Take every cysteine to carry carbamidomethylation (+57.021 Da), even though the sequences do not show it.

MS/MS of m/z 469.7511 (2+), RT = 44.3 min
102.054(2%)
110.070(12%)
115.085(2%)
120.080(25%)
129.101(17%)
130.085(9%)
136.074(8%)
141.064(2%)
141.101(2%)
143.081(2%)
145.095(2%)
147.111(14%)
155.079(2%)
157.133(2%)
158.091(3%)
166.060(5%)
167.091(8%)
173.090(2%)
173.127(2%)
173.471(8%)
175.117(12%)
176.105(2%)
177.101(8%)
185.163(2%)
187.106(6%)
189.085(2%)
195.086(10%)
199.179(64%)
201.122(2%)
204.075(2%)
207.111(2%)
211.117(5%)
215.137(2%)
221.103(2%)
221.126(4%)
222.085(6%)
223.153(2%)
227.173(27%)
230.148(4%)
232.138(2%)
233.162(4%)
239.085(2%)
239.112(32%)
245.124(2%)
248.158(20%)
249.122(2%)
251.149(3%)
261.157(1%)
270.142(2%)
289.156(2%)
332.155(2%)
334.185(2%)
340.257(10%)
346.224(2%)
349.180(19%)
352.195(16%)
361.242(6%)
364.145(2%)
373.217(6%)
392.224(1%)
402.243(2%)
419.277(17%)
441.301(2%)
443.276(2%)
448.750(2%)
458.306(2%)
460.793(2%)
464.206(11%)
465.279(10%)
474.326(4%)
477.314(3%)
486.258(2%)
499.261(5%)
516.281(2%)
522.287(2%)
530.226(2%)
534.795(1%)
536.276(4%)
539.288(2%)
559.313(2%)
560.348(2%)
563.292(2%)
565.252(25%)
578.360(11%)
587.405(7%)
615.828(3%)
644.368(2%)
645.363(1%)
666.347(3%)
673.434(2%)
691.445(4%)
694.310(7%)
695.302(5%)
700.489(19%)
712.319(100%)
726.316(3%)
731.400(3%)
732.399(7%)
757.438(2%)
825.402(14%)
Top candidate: IIFTDSSR (0.99)
Modified residues: none
Monoisotopic mass: 937.4869 Da
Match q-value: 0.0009
Fragment annotation: 120.080 immonium F | 158.091 y1-NH3 | 175.117 y1 | 199.179 a2 | 221.126 int FT-CO | 227.173 b2 | 233.162 int IF-CO | 245.124 y2-NH3 | 249.122 int FT | 261.157 int IF | 332.155 y3-NH3 | 349.180 y3 | 364.145 int FTD | 464.206 y4 | 565.252 y5 | 694.310 y6-H2O | 712.319 y6 | 825.402 y7
Probably co-isolated: THLLLITK (2+), giving 147.111 y1 | 239.112 b2 | 248.158 y2 | 352.195 b3 | 361.242 y3 | 465.279 b4 | 474.326 y4 | 578.360 b5 | 587.405 y5 | 691.445 b6 | 700.489 y6

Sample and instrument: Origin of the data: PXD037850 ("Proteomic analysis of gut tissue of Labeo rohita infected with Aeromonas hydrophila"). The sample analysed here came from Labeo rohita. Cleaved with trypsin. These are HCD spectra acquired on Orbitrap Fusion.